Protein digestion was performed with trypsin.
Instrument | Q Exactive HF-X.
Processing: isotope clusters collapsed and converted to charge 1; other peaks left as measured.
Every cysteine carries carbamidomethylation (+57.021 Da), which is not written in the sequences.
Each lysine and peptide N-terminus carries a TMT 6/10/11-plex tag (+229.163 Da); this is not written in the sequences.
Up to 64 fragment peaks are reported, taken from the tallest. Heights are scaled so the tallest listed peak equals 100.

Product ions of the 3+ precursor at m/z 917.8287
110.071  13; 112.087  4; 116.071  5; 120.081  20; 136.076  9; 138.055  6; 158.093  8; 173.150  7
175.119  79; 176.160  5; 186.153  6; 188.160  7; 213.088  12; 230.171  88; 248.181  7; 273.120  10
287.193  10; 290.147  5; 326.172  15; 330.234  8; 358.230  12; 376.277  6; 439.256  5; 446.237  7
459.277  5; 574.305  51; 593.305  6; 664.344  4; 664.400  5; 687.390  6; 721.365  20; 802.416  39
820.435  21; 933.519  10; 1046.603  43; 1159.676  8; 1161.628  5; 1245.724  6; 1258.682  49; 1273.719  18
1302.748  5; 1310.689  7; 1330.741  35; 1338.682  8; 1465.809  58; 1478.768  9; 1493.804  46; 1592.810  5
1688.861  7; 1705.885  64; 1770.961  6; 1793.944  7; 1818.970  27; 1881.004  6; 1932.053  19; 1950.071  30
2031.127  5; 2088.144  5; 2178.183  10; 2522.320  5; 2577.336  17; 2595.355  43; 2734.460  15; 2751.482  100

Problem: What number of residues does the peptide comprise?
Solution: 22 residues in total.

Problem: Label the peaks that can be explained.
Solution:
y(1) +R	175.119
y(2) +D	290.147
y(4) +GV	446.237
y(5) +F	593.305
y(6) +A	664.344
y(7) +G	721.365
y(8) +V	820.435
y(9) +I	933.519
y(10) +L	1046.603
y(11) +D	1161.628
y(12) +P	1258.682
y(14) +GY	1478.768
y(15) +N	1592.810
y(16) +K	1950.071
y(18) +ID	2178.183
b(1) +G	287.193
b(2) +A	358.230
b(3) +T	459.277
b(4) +D	574.305
b(5) +I	687.390
b(6) +D	802.416
b(7) +K	1159.676
b(8) +N	1273.719
b(9) +G	1330.741
b(10) +Y	1493.804
b(12) +PD	1705.885
b(13) +L	1818.970
b(14) +I	1932.053
b(15) +V	2031.127
b(16) +G	2088.144
y(1)-17	158.093
y(2)-17	273.120
b(12)-17	1688.861
a(2)	330.234
a(8)	1245.724
a(9)	1302.748
a(10)	1465.809
prec	2751.482
int PD	213.088
int PDL	326.172
int PDLI	439.256
imm R-17	112.087
imm F	120.081
imm Y	136.076
tag ion	230.171

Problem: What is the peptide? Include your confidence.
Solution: GATDIDKNGYPDLIVGAFGVDR
Certainty: 0.99

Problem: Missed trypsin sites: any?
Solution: The missed-cleavage count is 1, with no cut after K7.

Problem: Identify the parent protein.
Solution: Integrin alpha-V (ITGAV, P06756), residues 440 to 461.

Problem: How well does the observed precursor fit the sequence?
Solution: That is an error of -0.1 ppm, since the calculated m/z is 917.8288.

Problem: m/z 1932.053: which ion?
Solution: It is b(14) at m/z 1932.053: the first 14 residues (GATDIDKNGYPDLI), charge 1+.